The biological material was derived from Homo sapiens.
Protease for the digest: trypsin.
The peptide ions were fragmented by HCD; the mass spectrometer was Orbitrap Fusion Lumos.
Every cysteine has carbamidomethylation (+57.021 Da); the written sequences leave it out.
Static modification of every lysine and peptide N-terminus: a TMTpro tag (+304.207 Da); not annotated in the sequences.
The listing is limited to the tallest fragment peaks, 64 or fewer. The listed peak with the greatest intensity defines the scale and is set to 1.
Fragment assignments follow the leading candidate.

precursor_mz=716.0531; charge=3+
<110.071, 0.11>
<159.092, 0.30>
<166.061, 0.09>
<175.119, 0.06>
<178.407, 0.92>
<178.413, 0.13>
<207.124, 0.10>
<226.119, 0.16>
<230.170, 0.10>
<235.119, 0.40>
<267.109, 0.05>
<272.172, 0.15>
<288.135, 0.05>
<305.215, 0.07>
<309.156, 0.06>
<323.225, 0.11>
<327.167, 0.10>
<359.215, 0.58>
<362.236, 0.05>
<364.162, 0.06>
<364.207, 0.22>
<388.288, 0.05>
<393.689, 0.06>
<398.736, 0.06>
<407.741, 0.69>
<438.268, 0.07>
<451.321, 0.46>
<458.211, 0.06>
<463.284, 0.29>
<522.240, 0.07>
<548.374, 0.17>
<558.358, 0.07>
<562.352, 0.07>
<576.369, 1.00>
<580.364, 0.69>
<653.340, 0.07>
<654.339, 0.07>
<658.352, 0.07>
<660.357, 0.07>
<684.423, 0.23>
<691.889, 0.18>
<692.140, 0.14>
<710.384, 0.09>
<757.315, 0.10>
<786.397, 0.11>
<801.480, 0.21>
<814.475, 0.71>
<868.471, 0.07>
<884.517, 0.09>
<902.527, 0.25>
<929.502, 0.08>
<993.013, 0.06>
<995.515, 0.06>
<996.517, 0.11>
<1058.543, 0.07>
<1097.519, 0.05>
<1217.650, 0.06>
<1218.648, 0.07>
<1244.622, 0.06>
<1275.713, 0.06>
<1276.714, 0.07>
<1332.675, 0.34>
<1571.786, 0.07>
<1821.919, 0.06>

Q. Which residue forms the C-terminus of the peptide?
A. The residue is lysine (K).

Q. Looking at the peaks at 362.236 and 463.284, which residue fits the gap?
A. The peaks are 101.048 apart, matching threonine (T) with residue mass 101.048.

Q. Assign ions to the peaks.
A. 110.071 [Imm-H]; 159.092 [Imm-W]; 207.124 [PH-28 internal]; 226.119 [PQ internal]; 235.119 [PH internal]; 267.109 [HE internal]; 288.135 [TW internal]; 305.215 [tag ion]; 309.156 [PQT-18 internal]; 327.167 [PQT internal]; 359.215 [y3(2+)]; 362.236 [b1]; 364.162 [PHE internal]; 398.736 [y4-18(2+)]; 407.741 [y4(2+)]; 451.321 [y1]; 463.284 [b2]; 548.374 [a3]; 558.358 [b3-18]; 562.352 [y2-18]; 576.369 [b3]; 580.364 [y2]; 710.384 [p-17(3+)]; 757.315 [PQTWED internal]; 801.480 [b5]; 814.475 [y4]; 884.517 [b6-18]; 902.527 [b6]; 929.502 [y5]; 1058.543 [y6]; 1217.650 [b8]; 1218.648 [b8 isotope]; 1244.622 [y7]; 1332.675 [b9]

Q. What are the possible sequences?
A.
  GTLPQTWEDPHEK (confidence 99%)

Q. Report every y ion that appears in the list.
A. y1, y2, y3, y4, y5, y6 and y7.

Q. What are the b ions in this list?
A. b1, b2, b3, b5, b6, b8 and b9.